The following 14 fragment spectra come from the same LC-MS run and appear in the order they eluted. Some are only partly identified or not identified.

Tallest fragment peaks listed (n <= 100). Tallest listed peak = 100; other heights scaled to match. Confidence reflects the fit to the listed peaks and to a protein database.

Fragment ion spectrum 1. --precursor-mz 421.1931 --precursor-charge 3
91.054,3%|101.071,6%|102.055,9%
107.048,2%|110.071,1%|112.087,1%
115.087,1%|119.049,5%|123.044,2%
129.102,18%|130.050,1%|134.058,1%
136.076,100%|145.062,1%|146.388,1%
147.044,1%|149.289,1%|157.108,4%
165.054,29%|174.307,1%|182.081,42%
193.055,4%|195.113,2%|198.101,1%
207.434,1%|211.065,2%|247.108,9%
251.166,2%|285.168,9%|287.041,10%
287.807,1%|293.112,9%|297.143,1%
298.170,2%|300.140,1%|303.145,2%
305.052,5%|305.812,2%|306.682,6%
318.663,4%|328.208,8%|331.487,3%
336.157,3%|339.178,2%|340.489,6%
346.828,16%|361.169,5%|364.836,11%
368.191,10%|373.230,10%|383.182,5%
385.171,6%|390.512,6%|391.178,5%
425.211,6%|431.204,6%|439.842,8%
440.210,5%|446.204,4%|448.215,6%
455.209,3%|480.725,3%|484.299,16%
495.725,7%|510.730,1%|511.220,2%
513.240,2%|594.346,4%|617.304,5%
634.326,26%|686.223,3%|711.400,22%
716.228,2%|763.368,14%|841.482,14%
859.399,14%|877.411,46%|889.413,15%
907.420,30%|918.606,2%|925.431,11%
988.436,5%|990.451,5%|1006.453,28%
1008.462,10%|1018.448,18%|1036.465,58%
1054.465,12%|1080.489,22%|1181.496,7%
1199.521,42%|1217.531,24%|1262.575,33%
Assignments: none
What it could be: no confident match

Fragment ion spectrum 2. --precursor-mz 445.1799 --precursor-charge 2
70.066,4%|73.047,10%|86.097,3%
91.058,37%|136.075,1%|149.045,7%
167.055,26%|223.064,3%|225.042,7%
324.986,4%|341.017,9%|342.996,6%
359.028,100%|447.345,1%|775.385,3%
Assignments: none
What it could be: unknown

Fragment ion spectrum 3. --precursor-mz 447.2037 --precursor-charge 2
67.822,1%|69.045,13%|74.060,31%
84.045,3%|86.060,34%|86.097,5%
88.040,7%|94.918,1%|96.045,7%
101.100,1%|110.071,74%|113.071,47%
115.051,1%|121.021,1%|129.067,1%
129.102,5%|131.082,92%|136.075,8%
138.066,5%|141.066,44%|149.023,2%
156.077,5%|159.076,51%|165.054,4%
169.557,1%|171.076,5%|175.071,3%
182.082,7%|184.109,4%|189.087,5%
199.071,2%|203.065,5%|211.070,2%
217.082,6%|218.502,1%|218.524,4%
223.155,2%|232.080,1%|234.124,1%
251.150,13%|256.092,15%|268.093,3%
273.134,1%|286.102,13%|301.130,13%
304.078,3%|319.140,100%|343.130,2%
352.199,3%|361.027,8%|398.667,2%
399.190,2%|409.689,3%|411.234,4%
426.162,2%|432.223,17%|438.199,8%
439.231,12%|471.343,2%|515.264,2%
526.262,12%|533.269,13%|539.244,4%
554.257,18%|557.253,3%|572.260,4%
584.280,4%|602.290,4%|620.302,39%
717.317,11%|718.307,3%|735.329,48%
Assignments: none
What it could be: none found

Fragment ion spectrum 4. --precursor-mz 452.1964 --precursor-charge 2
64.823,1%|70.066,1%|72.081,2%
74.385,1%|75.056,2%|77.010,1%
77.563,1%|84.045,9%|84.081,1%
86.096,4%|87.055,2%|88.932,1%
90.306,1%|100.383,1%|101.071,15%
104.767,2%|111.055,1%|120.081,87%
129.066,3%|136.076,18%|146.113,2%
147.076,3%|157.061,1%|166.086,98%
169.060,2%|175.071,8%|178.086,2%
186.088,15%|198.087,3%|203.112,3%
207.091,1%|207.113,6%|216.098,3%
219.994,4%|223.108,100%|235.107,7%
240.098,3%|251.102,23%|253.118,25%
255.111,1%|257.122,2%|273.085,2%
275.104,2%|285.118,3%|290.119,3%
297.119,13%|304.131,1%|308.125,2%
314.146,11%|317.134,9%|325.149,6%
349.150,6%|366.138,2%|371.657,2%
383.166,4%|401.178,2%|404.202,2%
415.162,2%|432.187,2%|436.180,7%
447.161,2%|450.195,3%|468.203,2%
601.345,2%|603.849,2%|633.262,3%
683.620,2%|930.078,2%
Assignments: 166.086 (y1 +F); 253.118 (y2 +S); 468.203 (y4 +QS); 251.102 (b2 +SY); 308.125 (b3 +G); 436.180 (b4 +Q); 235.107 (y2-H2O); 450.195 (y4-H2O); 290.119 (b3-H2O); 633.262 (b6-H2O); 223.108 (a2); 147.076 (int SS-CO); 157.061 (int SS-H2O); 175.071 (int SS); 186.088 (int GQ); 198.087 (int QS-H2O); 216.098 (int QS); 257.122 (int QQ); 314.146 (int GQQ); 349.150 (int YGQ); 401.178 (int GQQS); 84.045 (imm Q-NH3); 101.071 (imm Q); 120.081 (imm F); 136.076 (imm Y)
What it could be:
- SYGQQSSF | 0.80

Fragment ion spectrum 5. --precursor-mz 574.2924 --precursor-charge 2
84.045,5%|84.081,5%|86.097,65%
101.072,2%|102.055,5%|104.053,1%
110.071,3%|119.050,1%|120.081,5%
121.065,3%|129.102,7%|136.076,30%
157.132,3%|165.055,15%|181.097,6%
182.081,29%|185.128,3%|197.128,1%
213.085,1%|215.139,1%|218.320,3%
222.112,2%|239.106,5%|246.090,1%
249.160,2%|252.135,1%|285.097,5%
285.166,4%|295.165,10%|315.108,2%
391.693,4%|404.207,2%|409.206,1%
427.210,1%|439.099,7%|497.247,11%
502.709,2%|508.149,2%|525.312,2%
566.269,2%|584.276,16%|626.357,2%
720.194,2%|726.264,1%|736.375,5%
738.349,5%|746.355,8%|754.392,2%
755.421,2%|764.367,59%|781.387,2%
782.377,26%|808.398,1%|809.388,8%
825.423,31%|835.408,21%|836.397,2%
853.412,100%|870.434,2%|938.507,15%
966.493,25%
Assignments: 182.081 (y1 +Y); 295.165 (y2 +L); 285.166 (b2 +RQ); 497.247 (b4 +PD); 584.276 (b5 +S); 782.377 (b7 +PT); 391.693 (b7^2); 853.412 (b8 +A); 427.210 (b8^2); 966.493 (b9 +L); 566.269 (b5-H2O); 764.367 (b7-H2O); 835.408 (b8-H2O); 836.397 (b8-NH3); 825.423 (a8); 938.507 (a9); 157.132 (int AL-CO); 185.128 (int AL); 213.085 (int PD); 84.045 (imm Q-NH3); 86.097 (imm L/I); 101.072 (imm Q); 136.076 (imm Y)
What it could be:
- RQPDSPTALY | 0.95
Precursor mass error: +2.9 ppm | Matched intensity: 78% | Protein match: Myb-binding protein 1A (MYBBP1A, Q9BQG0)

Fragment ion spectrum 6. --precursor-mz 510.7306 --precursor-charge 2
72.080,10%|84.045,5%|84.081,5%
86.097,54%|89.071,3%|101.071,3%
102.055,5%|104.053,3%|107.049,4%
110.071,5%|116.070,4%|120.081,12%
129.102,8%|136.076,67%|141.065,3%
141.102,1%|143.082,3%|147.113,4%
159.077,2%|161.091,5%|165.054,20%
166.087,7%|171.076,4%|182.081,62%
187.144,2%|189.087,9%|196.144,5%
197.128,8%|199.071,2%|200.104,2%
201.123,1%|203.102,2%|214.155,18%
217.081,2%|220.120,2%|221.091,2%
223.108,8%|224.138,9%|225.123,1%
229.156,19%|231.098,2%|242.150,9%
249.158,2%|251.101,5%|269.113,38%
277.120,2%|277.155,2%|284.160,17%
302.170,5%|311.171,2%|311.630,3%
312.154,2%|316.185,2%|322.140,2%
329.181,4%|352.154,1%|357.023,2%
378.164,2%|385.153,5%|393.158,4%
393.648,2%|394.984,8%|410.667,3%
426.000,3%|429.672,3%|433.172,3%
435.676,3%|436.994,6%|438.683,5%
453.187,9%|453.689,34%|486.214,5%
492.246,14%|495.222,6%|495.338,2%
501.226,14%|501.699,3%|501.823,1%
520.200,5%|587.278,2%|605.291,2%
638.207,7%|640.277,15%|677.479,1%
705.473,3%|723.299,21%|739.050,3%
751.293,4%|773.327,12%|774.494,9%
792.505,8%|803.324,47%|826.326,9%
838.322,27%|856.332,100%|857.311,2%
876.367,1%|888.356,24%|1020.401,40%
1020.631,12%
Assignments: none
What it could be: unidentified

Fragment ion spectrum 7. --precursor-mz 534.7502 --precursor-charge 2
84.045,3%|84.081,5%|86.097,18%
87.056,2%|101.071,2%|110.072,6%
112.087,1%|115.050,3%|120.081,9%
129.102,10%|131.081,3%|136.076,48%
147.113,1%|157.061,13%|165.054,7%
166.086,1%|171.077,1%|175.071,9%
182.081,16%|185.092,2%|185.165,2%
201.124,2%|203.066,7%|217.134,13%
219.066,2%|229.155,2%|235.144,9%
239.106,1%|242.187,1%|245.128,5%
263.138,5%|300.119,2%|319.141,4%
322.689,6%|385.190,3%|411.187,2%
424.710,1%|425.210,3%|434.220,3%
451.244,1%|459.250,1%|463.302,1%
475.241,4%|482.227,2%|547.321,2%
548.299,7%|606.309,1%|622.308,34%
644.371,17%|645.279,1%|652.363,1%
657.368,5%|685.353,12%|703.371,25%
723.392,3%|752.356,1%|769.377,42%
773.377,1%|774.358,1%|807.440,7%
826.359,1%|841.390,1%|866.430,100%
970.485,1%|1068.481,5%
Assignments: 182.081 (y1 +Y); 319.141 (y2 +H); 475.241 (y3 +R); 622.308 (y4 +F); 769.377 (y5 +F); 385.190 (y5^2); 866.430 (y6 +P); 203.066 (b2 +SD); 300.119 (b3 +P); 752.356 (y5-NH3); 425.210 (y6-NH3^2); 482.227 (y7-H2O^2); 175.071 (a2); 217.134 (int PF-CO); 245.128 (int PF); 451.244 (int FFR); 548.299 (int PFFR); 685.353 (int PFFRH); 110.072 (imm H); 112.087 (imm R-NH3); 120.081 (imm F); 136.076 (imm Y)
What it could be:
- SDPFFRHY | 0.95
Precursor mass error: +3.1 ppm | Matched intensity: 64% | Protein match: GPN-loop GTPase 2 (GPN2, Q9H9Y4)

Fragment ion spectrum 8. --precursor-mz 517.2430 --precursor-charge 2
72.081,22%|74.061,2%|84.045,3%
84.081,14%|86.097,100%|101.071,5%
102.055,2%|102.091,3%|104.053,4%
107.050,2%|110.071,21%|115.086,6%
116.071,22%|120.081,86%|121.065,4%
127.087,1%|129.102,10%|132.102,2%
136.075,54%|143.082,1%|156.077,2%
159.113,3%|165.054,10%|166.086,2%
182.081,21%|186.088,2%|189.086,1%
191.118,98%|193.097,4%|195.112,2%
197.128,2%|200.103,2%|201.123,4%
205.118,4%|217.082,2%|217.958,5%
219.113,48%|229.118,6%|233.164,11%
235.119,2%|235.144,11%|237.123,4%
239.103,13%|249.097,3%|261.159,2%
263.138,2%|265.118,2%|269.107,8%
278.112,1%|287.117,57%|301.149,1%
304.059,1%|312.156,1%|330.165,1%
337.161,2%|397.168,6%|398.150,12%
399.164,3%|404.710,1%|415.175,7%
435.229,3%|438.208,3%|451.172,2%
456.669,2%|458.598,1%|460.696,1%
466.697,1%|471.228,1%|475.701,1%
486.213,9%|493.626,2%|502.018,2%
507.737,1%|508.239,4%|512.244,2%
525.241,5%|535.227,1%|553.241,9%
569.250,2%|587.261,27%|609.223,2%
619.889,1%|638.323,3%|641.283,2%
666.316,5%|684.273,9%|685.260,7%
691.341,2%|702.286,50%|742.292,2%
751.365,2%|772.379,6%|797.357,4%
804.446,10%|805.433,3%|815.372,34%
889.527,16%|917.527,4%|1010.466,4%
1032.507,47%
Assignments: 287.117 (y2 +HM); 415.175 (y3 +Q); 486.213 (y4 +A); 587.261 (y5 +T); 702.286 (y6 +D); 815.372 (y7 +I); 219.113 (b2 +AF); 269.107 (y2-H2O); 398.150 (y3-NH3); 569.250 (y5-H2O); 684.273 (y6-H2O); 685.260 (y6-NH3); 797.357 (y7-H2O); 191.118 (a2); 508.239 (parent-H2O^2); 189.086 (int DT-CO); 200.103 (int AQ); 201.123 (int ID-CO); 217.082 (int DT); 229.118 (int ID); 233.164 (int FI-CO); 261.159 (int FI); 301.149 (int TAQ); 312.156 (int IDT-H2O); 330.165 (int IDT); 337.161 (int AQH); 438.208 (int TAQH); 74.061 (imm T); 84.045 (imm Q-NH3); 86.097 (imm L/I); 101.071 (imm Q); 104.053 (imm M); 110.071 (imm H); 120.081 (imm F)
What it could be:
- AFIDTAQHM | 0.99
Precursor mass error: +1.5 ppm | Matched intensity: 62% | Protein match: Gamma-tubulin complex component 4 (TUBGCP4, Q9UGJ1)

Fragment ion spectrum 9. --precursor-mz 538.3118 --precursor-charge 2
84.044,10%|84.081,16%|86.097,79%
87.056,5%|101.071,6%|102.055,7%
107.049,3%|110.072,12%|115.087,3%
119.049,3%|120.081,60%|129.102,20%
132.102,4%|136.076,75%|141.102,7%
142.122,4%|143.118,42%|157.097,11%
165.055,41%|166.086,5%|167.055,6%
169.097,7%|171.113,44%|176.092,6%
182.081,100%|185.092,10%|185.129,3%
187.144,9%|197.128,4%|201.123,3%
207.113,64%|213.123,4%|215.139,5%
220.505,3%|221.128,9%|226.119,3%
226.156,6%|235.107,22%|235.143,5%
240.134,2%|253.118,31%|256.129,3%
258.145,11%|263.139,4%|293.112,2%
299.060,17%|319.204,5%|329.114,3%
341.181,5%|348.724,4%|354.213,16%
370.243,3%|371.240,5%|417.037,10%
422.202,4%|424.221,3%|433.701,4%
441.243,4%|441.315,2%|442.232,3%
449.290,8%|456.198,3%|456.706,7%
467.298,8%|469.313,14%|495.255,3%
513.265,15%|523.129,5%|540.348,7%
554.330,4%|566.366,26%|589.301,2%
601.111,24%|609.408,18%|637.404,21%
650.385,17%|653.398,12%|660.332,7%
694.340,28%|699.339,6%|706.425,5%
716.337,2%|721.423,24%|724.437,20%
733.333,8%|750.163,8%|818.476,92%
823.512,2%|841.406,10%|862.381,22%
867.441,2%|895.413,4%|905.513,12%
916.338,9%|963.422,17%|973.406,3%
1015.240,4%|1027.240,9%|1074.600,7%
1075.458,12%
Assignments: 182.081 (y1 +Y); 253.118 (y2 +A); 650.385 (y6); 721.423 (y7 +A); 818.476 (y8 +P); 905.513 (y9 +S); 171.113 (b2 +GL); 258.145 (b3 +S); 724.437 (b8); 823.512 (b9 +V); 235.107 (y2-H2O); 240.134 (b3-H2O); 706.425 (b8-H2O); 354.213 (b8-NH3^2); 143.118 (a2); 141.102 (int PA-CO); 157.097 (int SP-CO); 169.097 (int PA); 185.092 (int SP); 201.123 (int LS); 226.119 (int PAG); 256.129 (int SPA); 370.243 (int AGKL); 467.298 (int PAGKL); 566.366 (int PAGKLV); 84.081 (imm K-NH3); 86.097 (imm L/I); 136.076 (imm Y)
What it could be:
- GLSPAGKLVAY | 0.98
Precursor mass error: +1.6 ppm | Matched intensity: 50% | Protein match: MAX gene-associated protein (MGA, Q8IWI9)

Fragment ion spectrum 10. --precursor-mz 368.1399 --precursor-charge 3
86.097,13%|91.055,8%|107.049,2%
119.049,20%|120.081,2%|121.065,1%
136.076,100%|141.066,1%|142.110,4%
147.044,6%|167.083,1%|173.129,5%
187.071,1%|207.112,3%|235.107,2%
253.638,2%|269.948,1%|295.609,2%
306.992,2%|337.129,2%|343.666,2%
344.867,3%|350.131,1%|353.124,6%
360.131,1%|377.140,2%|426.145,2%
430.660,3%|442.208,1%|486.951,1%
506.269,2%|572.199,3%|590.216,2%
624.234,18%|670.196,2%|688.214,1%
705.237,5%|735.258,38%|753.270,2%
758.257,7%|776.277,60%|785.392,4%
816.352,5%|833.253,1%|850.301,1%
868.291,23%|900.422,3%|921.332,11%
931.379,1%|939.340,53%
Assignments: none
What it could be: no reliable match

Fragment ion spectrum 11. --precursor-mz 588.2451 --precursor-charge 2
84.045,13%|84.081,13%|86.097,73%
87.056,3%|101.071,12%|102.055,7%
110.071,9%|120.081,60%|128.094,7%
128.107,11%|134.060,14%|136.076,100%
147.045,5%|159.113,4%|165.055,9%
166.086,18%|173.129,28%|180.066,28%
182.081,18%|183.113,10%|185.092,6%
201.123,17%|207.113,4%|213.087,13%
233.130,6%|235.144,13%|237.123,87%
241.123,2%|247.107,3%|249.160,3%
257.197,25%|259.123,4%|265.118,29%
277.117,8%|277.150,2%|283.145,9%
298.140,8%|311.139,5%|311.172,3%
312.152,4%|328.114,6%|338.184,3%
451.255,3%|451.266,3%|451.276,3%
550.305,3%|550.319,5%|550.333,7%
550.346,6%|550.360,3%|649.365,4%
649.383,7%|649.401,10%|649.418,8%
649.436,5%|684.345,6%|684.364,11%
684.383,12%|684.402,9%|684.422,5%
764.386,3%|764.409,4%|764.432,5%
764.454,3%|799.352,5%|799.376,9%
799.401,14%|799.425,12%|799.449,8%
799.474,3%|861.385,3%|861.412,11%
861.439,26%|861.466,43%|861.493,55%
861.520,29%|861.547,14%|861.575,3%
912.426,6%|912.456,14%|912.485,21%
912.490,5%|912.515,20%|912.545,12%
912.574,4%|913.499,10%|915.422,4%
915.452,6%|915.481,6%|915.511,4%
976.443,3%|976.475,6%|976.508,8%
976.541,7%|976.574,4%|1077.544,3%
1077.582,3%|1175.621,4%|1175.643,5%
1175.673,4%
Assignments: none
What it could be: unidentified

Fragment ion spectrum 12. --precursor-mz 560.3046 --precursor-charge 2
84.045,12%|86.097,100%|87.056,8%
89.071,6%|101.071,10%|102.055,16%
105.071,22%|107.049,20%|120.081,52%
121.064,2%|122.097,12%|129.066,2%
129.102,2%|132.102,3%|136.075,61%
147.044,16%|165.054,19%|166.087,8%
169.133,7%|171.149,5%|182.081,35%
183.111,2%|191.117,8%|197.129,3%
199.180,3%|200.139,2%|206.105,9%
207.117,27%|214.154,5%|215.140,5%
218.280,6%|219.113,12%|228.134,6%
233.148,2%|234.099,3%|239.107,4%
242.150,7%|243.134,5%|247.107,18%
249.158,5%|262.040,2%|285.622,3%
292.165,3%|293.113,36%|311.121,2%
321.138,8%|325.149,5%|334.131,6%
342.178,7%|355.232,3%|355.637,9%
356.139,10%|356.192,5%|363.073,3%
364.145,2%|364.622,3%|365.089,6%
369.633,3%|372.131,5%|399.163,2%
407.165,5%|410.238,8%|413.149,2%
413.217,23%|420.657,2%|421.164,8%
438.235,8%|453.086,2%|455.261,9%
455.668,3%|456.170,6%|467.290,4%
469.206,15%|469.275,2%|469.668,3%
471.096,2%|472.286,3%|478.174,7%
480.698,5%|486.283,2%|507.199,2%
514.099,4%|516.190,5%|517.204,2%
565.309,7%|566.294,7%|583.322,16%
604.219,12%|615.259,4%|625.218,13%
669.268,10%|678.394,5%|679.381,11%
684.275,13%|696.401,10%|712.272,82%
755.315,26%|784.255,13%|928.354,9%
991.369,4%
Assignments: 182.081 (y1 +Y); 311.121 (y2 +E); 228.134 (b2 +QV); 342.178 (b3 +N); 455.261 (b4 +I); 583.322 (b5 +Q); 696.401 (b6 +I); 293.113 (y2-H2O); 325.149 (b3-NH3); 438.235 (b4-NH3); 565.309 (b5-H2O); 566.294 (b5-NH3); 678.394 (b6-H2O); 679.381 (b6-NH3); 101.071 (a1); 200.139 (a2); 355.232 (int IQI); 356.192 (int NIQ); 469.275 (int NIQI); 84.045 (imm E-H2O); 86.097 (imm L/I); 87.056 (imm N); 102.055 (imm E); 136.075 (imm Y)
What it could be:
- QVNIQIIEY | 0.98
Precursor mass error: -2.3 ppm | Matched intensity: 37% | Protein match: BTB/POZ domain-containing protein 1 (BTBD1, Q9H0C5)

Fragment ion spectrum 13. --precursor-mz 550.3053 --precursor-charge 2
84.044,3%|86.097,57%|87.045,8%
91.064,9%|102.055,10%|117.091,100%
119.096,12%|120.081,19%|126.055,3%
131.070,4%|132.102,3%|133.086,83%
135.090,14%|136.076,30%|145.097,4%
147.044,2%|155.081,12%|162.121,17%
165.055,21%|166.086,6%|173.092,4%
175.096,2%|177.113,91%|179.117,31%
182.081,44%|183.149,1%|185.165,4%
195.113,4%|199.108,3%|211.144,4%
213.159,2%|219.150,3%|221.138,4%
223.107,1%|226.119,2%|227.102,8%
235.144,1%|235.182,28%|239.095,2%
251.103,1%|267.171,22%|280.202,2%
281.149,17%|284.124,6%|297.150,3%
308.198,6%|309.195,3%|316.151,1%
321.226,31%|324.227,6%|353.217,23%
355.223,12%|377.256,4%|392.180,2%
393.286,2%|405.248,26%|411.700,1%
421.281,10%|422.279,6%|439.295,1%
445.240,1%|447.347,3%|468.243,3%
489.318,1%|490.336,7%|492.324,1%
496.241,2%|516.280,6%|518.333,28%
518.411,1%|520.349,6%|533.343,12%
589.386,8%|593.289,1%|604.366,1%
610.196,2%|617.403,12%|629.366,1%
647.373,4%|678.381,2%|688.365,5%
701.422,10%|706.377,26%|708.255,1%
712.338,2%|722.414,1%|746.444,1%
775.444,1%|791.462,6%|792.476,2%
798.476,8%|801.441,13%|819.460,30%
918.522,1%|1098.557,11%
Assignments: 182.081 (y1 +Y); 211.144 (b2 +LP); 308.198 (b3 +P); 421.281 (b4 +L); 518.333 (b5 +P); 647.373 (b6 +E); 918.522 (b9 +ASI); 629.366 (b6-H2O); 183.149 (a2); 280.202 (a3); 393.286 (a4); 490.336 (a5); 84.044 (imm E-H2O); 86.097 (imm L/I); 102.055 (imm E); 136.076 (imm Y)
What it could be:
- LPPLPEASIY | 0.85
Precursor mass error: -0.1 ppm | Matched intensity: 20% | Protein match: Sorbin and SH3 domain-containing protein 1 (SORBS1, Q9BX66)

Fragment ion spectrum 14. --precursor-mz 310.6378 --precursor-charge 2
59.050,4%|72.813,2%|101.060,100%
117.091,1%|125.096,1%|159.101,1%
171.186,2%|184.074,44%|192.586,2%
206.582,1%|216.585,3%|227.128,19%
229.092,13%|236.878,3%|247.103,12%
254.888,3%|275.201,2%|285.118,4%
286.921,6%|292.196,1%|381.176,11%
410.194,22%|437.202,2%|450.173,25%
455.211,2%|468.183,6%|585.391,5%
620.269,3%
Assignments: none
What it could be: no confident match

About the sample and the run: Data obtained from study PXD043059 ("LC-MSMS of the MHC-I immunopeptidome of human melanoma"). Origin (species): Homo sapiens. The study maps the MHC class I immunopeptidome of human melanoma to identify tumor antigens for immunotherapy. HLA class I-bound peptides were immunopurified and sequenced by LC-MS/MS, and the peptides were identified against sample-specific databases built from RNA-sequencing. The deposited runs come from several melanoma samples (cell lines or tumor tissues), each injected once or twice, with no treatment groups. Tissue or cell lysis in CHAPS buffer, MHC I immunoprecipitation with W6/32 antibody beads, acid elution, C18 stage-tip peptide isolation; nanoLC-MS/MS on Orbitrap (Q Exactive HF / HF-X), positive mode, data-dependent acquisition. Recorded for this sample: extract: MHC class I immunoprecipitated peptides. The workflow contained no protease digestion step.